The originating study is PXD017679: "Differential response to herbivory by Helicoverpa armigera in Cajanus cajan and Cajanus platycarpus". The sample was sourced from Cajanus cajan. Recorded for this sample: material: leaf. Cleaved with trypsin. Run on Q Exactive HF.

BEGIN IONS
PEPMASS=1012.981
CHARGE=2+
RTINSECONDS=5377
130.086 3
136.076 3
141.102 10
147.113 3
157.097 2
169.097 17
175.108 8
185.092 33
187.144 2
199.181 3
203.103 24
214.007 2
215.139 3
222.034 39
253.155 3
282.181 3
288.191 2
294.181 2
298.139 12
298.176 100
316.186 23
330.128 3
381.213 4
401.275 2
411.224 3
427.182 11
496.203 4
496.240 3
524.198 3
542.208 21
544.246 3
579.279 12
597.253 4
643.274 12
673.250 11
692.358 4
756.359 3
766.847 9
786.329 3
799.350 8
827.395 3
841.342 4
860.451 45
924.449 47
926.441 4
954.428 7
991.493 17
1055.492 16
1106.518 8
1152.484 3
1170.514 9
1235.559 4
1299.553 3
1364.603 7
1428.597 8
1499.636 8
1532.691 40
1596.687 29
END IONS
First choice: TTILPAEEDMPAIM[+15.9949]DSFK
Match confidence: 99%
Elemental formula: C88H141N19O31S2 | Bonds covered: 16 of 17 | Protein: Alanine aminotransferase 2 (KK1_012566, A0A151TGW4) | Protein's organism: Cajanus cajan | Stretches of unproven order: none
Fragment matches: {"130.086": "y1-17", "141.102": "internal PA-28", "147.113": "y1", "169.097": "internal PA", "175.108": "a2", "185.092": "b2-18", "187.144": "internal TI-28", "203.103": "b2", "215.139": "internal TI", "282.181": "internal LPA", "288.191": "a3", "294.181": "y2", "298.139": "internal PAE", "298.176": "b3-18", "316.186": "b3", "330.128": "internal AEE", "381.213": "y3", "411.224": "internal LPAE", "427.182": "internal PAEE", "496.240": "y4", "542.208": "internal PAEED", "544.246": "internal PAIM[+15.9949]D", "579.279": "y5-64", "643.274": "y5", "673.250": "internal PAEEDM", "692.358": "y6-64", "756.359": "y6", "827.395": "y7", "860.451": "y8-64", "924.449": "y8", "991.493": "y9-64", "1055.492": "y9", "1106.518": "y10-64", "1170.514": "y10", "1235.559": "y11-64", "1299.553": "y11", "1364.603": "y12-64", "1428.597": "y12", "1499.636": "y13", "1532.691": "y14-64", "1596.687": "y14"}